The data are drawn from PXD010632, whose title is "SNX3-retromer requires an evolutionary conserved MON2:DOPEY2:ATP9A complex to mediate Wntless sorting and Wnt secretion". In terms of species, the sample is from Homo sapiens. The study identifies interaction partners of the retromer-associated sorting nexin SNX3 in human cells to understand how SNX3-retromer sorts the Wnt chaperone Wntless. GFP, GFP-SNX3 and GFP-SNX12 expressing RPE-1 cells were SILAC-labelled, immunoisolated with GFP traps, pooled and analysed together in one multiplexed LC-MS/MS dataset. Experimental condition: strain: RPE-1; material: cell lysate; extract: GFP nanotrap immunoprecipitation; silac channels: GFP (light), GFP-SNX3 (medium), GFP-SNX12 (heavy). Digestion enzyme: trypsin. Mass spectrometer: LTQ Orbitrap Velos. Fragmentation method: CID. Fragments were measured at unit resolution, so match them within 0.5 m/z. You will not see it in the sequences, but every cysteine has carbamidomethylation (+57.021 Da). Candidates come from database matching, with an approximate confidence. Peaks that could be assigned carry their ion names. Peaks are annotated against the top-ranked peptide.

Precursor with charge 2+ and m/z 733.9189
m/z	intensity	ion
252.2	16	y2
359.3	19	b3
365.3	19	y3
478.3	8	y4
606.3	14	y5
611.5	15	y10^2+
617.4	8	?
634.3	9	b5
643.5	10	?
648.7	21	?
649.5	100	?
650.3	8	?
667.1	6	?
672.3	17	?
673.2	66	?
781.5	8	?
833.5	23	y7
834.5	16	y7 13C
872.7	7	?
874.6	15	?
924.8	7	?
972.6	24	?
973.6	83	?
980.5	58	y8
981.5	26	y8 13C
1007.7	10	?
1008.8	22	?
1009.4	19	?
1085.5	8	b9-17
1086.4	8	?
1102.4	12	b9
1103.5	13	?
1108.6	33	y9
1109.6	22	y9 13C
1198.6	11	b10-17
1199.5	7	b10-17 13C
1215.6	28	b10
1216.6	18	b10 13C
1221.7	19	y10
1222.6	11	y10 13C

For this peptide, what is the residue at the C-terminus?
Lysine [K].

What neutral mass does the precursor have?
1465.823 Da, obtained as 2 × (m/z − 1.00728).

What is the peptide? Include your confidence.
{"NMLQFNLQILPK(+8.01)": "99%"}

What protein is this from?
Eukaryotic translation initiation factor 3 subunit D (EIF3D, O15371), residues 113 to 124.